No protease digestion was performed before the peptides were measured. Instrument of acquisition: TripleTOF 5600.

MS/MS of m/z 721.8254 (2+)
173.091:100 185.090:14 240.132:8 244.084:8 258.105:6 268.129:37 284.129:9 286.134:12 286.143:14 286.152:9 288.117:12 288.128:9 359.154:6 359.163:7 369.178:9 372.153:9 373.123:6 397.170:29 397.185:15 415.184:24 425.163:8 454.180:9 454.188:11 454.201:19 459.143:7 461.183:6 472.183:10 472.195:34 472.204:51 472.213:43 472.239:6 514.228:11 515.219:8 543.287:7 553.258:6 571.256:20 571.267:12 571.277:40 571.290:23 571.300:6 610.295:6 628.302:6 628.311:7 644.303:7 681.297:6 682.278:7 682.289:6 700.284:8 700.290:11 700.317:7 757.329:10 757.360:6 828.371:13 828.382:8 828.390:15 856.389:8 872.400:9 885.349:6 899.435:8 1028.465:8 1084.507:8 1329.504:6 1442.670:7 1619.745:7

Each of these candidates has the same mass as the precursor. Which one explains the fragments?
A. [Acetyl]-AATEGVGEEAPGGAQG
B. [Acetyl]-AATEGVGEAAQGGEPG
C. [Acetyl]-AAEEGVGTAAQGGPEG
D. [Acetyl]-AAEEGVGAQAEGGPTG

B
Matched ions (b and y): 8 for A, 12 for B, 5 for C and 1 for D.

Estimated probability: 99%
Assignments: 173.091 (y2); 472.204 (b5); 571.277 (b6); 268.129 (b3-H2O); 397.170 (b4-H2O); 415.184 (b4); 185.090 (b2); 286.143 (b3); 828.371 (b9); 288.117 (int(TEG)); 454.188 (b5-H2O); 757.329 (b8); 284.129 (y3-H2O); 372.153 (int(QGGE)); 1084.507 (b12); 1028.465 (y12); 553.258 (b6-H2O); 628.302 (b7); 610.295 (b7-H2O); 359.154 (y4)